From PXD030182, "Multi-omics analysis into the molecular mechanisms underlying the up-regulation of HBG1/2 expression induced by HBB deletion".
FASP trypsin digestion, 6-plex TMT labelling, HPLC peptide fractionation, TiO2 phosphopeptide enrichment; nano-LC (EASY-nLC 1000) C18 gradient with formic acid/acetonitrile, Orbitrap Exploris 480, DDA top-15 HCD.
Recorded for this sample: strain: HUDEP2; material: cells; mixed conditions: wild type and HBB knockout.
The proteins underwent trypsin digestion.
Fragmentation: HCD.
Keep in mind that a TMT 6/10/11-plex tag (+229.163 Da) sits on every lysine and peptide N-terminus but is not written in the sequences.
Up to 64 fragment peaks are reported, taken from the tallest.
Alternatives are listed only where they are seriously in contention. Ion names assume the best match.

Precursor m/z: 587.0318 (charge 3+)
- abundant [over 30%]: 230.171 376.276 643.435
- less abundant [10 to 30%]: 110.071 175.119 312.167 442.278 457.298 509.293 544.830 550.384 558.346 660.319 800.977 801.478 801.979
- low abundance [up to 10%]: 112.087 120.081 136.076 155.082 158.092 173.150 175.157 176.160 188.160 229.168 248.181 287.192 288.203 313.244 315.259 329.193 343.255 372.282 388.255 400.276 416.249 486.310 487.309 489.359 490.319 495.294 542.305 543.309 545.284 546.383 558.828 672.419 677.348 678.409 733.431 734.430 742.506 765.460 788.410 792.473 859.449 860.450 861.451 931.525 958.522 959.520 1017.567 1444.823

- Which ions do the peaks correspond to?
  m/z 230.171: whole tag
m/z 376.276: y1
m/z 388.255: a1
m/z 416.249: b1
m/z 489.359: y2
m/z 509.293: b4^2
m/z 546.383: y3
m/z 550.384: y6^2
m/z 558.828: b5^2
m/z 643.435: y4
m/z 660.319: b3
m/z 672.419: y8^2
m/z 742.506: y5
m/z 1017.567: b4

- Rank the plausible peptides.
  1) WEDKVPGLK [secure]

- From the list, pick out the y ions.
  y1, y2, y3, y4, y5, y6 and y8.

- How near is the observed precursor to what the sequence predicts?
  The error is +5.0 ppm, given a calculated m/z of 587.0289.